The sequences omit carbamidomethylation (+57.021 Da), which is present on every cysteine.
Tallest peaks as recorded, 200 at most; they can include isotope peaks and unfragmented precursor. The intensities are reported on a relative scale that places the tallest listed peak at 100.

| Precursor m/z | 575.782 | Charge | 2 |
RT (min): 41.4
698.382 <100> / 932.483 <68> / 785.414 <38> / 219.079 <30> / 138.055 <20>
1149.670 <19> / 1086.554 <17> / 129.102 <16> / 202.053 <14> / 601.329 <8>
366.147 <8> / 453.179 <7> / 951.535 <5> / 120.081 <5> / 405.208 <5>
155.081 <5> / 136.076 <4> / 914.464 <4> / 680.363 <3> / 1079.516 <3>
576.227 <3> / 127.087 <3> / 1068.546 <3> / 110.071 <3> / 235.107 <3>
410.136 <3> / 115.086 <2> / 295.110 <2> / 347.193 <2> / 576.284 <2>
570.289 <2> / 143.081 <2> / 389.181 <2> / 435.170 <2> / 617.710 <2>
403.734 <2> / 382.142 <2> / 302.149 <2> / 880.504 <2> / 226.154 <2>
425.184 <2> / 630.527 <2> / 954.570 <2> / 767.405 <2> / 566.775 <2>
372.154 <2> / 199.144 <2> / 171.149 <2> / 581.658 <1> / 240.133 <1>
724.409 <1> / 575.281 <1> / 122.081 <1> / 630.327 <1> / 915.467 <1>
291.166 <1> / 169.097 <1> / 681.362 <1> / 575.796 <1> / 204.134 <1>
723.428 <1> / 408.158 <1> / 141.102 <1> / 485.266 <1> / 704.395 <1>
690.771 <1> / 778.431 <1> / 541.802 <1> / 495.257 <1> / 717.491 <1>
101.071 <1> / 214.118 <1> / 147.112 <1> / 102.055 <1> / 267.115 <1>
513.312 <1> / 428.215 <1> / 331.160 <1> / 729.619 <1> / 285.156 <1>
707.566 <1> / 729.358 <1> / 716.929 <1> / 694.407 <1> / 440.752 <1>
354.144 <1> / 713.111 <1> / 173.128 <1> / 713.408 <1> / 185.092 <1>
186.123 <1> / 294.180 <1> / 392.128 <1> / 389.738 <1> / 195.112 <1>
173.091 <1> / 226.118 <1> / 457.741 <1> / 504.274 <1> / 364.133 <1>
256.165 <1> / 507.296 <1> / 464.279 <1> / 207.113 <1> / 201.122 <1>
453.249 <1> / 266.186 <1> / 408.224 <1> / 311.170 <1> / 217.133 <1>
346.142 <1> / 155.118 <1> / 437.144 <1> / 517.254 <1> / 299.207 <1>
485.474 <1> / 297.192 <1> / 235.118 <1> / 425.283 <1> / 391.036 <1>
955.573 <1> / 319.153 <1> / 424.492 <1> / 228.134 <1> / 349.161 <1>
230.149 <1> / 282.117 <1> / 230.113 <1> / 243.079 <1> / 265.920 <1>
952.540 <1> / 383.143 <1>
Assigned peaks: 147.112 [y1] | 204.134 [y2] | 291.166 [y3] | 405.208 [y4] | 504.274 [y5] | 601.329 [y6] | 698.382 [y7] | 785.414 [y8] | 932.483 [y9] | 1079.516 [y10] | 219.079 [b2] | 366.147 [b3] | 453.179 [b4] | 129.102 [y1-H2O] | 186.123 [y2-H2O] | 767.405 [y8-H2O] | 914.464 [y9-H2O] | 457.741 [y9-H2O(2+)] | 155.081 [b2-CH4SO] | 302.149 [b3-CH4SO] | 389.181 [b4-CH4SO] | 435.170 [b4-H2O] | 425.184 [a4] | 566.775 [prec-H2O(2+)] | 185.092 [int. SP] | 195.112 [int. PP] | 207.113 [int. FS-CO] | 214.118 [int. VN] | 235.107 [int. FS] | 267.115 [int. M[+15.9949]F-CO] | 294.180 [int. PPV] | 295.110 [int. M[+15.9949]F] | 311.170 [int. PVN] | 364.133 [int. M[+15.9949]FS-H2O] | 382.142 [int. M[+15.9949]FS] | 408.224 [int. PPVN] | 495.257 [int. PPVNS] | 120.081 [immonium F] | 383.143 [int. M[+15.9949]FS 13C] | 915.467 [y9-H2O 13C]
Rank 1: AM[+15.9949]FSPPVNSGK - confident
Formula: C50H79N13O16S | Explained intensity: 65% | From protein: Transcription factor 12 (TCF12, Q99081) | Position in protein: 25-35 | Species: Homo sapiens | Observed mass: 1149.549 Da | Order not fixed by the main ion series: none

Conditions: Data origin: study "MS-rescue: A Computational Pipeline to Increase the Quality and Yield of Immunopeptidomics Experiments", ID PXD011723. The sample material stems from Homo sapiens. These peptides were analyzed without prior protease digestion. The instrument was Orbitrap Fusion Lumos.